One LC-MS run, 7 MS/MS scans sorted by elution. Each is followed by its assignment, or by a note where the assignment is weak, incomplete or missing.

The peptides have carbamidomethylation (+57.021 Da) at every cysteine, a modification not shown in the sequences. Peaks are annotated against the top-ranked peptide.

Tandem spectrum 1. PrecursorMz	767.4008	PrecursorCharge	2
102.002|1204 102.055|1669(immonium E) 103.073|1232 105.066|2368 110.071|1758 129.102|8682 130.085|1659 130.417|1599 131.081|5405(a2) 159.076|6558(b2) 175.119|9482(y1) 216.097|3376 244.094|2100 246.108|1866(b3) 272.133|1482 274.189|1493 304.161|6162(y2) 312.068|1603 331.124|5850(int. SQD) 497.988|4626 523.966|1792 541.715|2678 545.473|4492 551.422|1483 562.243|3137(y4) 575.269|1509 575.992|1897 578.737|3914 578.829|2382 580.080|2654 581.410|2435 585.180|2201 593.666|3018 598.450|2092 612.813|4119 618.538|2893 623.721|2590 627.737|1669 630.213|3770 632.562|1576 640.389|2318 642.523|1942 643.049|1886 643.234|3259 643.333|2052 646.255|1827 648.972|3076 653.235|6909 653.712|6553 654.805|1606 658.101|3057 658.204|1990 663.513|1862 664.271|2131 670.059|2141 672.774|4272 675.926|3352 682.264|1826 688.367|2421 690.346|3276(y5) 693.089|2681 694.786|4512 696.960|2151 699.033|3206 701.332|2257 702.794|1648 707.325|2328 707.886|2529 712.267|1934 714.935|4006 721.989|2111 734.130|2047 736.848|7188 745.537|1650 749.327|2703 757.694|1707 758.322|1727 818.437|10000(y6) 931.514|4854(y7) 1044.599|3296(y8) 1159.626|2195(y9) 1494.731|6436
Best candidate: SASQDLIKKEEER picked at isotope +1 (secure, 99%)
Modifications: none
Calculated mass: 1531.7842 Da
Bond coverage: 10 of 12
Precursor neutral mass: 1532.787 Da (M+1 peak)

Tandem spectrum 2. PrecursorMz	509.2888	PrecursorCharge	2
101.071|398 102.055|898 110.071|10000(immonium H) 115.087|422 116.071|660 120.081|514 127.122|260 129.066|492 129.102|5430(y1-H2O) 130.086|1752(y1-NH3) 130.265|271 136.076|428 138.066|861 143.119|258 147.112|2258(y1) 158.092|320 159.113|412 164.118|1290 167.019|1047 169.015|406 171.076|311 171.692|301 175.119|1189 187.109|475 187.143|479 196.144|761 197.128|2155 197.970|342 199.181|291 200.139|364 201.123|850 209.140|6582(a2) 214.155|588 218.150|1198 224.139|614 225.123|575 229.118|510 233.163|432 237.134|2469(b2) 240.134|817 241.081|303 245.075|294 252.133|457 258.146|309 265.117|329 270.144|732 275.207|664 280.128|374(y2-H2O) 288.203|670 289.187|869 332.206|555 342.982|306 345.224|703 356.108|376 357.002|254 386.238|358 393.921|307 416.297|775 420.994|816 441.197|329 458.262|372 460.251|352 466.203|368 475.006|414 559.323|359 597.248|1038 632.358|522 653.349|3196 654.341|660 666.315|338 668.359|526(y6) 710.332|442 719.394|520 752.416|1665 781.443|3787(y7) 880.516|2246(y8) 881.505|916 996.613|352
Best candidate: HVLVTLGEK plus a sodium ion in place of a proton (+21.982 Da), site not determined (probable, 90%)
Precursor neutral mass: 1016.563 Da

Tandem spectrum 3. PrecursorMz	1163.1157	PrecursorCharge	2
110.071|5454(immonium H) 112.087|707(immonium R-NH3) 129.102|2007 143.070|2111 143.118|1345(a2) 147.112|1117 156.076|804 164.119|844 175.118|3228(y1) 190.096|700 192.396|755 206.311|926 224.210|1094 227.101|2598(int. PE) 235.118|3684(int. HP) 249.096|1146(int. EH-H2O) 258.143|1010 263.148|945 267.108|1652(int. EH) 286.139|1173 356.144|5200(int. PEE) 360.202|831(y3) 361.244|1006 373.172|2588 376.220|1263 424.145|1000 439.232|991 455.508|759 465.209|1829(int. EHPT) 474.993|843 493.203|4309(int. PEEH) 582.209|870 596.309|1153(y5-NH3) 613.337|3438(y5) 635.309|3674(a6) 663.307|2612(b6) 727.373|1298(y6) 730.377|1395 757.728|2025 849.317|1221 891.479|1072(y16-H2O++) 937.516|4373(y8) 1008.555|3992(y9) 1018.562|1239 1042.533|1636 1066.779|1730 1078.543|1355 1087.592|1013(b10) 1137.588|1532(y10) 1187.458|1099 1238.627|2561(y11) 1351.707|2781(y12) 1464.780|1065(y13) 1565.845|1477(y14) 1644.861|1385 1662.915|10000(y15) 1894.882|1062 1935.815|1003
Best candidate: VAPEEHPTLLTEAPLNPK(fo)ANR (probable, 85%); or another sequence or form (outside chance, 15%)
Modifications: formylation on K18
Calculated mass: 2324.2125 Da
Mass error: +1.9 ppm
Bond coverage: 12 of 20
Precursor neutral mass: 2324.217 Da

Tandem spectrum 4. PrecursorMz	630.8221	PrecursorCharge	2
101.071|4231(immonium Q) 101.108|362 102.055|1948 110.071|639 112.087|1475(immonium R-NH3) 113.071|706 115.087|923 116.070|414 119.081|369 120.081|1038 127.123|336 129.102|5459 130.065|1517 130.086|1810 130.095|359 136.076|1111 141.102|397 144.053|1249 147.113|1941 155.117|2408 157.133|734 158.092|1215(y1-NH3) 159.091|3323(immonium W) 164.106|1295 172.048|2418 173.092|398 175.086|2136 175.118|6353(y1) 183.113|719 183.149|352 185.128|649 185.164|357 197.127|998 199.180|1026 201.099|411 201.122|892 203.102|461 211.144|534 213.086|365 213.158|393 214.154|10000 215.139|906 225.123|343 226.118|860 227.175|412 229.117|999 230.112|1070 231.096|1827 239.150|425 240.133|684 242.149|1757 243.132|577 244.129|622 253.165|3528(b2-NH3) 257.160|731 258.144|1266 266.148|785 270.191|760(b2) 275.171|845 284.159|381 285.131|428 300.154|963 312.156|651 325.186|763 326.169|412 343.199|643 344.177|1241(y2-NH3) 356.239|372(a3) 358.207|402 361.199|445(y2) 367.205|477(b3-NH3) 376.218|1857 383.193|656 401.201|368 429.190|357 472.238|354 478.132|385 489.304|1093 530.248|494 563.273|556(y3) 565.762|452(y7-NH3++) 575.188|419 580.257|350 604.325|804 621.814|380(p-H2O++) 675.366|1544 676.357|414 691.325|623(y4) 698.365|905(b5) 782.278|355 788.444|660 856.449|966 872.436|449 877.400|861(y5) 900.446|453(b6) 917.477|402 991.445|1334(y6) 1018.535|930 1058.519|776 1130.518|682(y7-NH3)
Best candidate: LRNWQW(ox)WR (favoured, 75%); or another sequence or form (outside chance, 25%)
Precursor neutral mass: 1259.630 Da

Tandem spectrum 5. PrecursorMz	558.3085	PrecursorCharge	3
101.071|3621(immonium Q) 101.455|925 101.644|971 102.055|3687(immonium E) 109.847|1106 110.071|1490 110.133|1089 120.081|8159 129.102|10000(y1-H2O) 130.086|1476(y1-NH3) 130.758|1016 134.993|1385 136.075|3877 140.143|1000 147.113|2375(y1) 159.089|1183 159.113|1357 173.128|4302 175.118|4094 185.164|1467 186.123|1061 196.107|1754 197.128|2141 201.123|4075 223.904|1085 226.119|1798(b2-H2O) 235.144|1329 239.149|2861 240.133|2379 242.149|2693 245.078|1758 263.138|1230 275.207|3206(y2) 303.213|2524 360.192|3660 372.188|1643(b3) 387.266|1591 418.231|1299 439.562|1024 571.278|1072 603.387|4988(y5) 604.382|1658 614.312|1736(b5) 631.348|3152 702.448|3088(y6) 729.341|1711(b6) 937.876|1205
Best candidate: (fo)-SKQLEDELVSLQKK (favoured, 75%); or S(fo)KQLEDELVSLQKK (outside chance, 15%)
Precursor neutral mass: 1671.904 Da

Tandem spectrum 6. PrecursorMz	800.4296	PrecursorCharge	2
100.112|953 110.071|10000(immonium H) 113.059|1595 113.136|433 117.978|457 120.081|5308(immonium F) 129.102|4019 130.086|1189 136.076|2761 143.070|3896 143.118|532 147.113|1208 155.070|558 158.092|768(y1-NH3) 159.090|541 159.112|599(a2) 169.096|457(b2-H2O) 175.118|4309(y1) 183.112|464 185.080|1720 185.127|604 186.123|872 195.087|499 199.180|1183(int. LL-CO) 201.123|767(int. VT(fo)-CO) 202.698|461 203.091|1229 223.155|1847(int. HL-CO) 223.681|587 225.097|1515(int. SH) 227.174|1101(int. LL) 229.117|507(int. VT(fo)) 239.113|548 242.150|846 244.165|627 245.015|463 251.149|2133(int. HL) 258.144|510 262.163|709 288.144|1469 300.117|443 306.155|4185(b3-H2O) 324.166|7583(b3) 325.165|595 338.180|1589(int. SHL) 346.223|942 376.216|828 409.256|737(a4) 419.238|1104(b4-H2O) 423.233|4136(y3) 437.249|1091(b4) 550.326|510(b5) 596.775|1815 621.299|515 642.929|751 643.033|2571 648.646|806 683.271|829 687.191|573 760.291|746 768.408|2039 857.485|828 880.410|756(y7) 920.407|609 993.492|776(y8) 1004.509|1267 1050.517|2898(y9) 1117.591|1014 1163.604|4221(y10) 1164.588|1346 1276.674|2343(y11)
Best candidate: VSHLLGINVT(fo)DFTR (favoured, 80%); or another sequence or form (outside chance, 20%)
Precursor neutral mass: 1598.845 Da

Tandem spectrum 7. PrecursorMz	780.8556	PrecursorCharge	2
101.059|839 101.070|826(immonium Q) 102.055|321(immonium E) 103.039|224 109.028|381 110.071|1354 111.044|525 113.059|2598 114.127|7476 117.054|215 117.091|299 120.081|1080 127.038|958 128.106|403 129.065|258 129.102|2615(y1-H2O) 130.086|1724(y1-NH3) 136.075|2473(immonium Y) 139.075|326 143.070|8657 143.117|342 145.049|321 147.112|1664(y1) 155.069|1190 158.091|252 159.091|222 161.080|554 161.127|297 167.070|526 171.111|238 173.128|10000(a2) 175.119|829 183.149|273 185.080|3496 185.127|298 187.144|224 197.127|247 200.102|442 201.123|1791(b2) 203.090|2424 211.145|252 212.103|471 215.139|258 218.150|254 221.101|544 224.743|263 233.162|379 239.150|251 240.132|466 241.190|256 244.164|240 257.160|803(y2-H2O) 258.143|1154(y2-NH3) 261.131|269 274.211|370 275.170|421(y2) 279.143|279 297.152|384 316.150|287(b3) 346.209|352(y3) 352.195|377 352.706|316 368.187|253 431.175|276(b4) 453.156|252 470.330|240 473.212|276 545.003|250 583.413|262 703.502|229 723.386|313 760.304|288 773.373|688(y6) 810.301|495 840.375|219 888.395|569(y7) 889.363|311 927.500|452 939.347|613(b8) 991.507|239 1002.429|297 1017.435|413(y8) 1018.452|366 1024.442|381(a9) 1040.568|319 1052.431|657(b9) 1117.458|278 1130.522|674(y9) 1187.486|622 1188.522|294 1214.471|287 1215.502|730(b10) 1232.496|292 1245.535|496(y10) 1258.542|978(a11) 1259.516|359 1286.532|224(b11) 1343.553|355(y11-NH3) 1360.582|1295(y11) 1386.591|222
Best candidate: SIDDLEDELYAQK with a sodium ion in place of a proton (+21.982 Da); the site is not settled (probable, 90%)
Precursor neutral mass: 1559.697 Da

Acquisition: This one is from Mus musculus. Enzyme: trypsin. MS/MS on Q Exactive HF, fragmentation by HCD.